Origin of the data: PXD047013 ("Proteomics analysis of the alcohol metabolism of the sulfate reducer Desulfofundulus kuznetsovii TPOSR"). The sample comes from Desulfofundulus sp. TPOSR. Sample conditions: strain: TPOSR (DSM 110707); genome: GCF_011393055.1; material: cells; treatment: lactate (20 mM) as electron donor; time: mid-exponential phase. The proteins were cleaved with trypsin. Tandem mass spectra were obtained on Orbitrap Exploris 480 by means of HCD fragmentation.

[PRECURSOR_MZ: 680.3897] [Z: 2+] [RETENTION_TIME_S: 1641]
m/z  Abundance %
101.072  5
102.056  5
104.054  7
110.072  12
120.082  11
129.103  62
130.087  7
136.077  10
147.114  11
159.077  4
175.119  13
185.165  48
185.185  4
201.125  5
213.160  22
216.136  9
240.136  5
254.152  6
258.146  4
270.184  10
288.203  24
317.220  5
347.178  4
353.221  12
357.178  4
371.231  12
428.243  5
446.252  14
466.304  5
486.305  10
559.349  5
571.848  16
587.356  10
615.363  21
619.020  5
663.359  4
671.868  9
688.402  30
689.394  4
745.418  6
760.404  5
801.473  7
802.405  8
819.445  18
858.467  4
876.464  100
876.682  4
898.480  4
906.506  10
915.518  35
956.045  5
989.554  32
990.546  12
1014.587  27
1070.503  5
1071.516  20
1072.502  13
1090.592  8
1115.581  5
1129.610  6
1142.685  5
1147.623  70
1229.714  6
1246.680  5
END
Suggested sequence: IVGTLGMTTPITR [0.99]
Modifications: none
Elemental formula: C59H106N16O18S
Theoretical neutral mass: 1358.7592 Da
Error: +4.2 ppm
Share of listed intensity explained: 51%
Backbone bonds with an ion: 10 of 12
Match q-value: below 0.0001
Interpreted peaks:
104.05: immonium M
159.08: internal-GT
175.12: y1
185.17: a2
213.16: b2
240.14: internal-VGT-H2O
258.15: internal-VGT
270.18: b3
353.22: b4-H2O
371.23: b4
466.30: b5-H2O
486.31: y4
587.36: y5
671.87: p-NH3^2+
688.40: y6
802.41: y7-NH3
819.45: y7
876.46: y8
989.55: y9
1090.59: y10
1129.61: y11-H2O
1147.62: y11
1246.68: y12